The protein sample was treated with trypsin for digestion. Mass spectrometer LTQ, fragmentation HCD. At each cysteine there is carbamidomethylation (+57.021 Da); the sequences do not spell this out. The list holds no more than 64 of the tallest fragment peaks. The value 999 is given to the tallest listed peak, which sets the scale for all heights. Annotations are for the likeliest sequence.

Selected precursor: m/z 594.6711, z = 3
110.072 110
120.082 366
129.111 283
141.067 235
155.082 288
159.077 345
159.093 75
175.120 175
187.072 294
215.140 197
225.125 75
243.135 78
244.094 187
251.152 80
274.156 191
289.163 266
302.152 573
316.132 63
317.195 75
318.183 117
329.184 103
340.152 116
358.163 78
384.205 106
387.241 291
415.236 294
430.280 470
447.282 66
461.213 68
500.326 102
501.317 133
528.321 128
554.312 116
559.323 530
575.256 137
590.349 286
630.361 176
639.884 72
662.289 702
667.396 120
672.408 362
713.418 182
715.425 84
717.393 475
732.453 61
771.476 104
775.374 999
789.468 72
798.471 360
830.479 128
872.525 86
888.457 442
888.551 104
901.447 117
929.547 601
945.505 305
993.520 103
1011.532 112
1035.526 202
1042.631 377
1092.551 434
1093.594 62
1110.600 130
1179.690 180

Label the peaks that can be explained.
  110.072 Imm-H
  120.082 Imm-F
  159.077 a2
  175.120 y1
  187.072 b2
  244.094 b3
  318.183 GLF internal
  384.205 FVH internal
  430.280 y4
  559.323 y5
  590.349 y11^2
  639.884 y12^2
  672.408 y6
  713.418 y13^2
  771.476 y7
  789.468 y15-18^2
  798.471 y15^2
  872.525 y8
  929.547 y9
  993.520 b10-18
  1011.532 b10
  1042.631 y10
  1110.600 b11
  1179.690 y11

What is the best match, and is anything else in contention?
GEGLFVHLGTVIEGVVR [confident, 99%]

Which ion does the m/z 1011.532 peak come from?
m/z 1011.532 is identified as b10, representing the first 10 residues (GEGLFVHLGT), charge 1+.

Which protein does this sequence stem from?
Alanine--tRNA ligase (alaS, Q2K7T4), residues 525 to 541.

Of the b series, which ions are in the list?
b2, b3, b10 and b11.